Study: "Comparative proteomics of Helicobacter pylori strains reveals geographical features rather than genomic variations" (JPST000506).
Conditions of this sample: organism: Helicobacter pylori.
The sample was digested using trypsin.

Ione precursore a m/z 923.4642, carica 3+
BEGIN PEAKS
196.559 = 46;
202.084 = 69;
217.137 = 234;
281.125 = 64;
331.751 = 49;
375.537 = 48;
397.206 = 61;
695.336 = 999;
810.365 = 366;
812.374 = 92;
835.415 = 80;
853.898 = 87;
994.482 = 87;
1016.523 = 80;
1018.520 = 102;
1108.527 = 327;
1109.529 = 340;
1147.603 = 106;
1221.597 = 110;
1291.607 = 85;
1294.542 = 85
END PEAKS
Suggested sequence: MLSSLSSQIAQISNSLNALDPNSYSK (highly likely, 90%)
PTMs: none
Calculated monoisotopic mass: 2767.3698 Da
Explained intensity: 79%
Bonds covered: 7 of 25
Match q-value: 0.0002
Observed mass: 2767.371 Da
Ion assignments:
BEGIN PEAKS
196.559 = 46 "none";
202.084 = 69 "SN internal";
217.137 = 234 "a2";
281.125 = 64 "none";
331.751 = 49 "none";
375.537 = 48 "none";
397.206 = 61 "y3";
695.336 = 999 "y6";
810.365 = 366 "y7";
812.374 = 92 "none";
835.415 = 80 "none";
853.898 = 87 "none";
994.482 = 87 "y9";
1016.523 = 80 "none";
1018.520 = 102 "b10";
1108.527 = 327 "y10";
1109.529 = 340 "y10 13C";
1147.603 = 106 "none";
1221.597 = 110 "y11";
1291.607 = 85 "y12-NH3";
1294.542 = 85 "none"
END PEAKS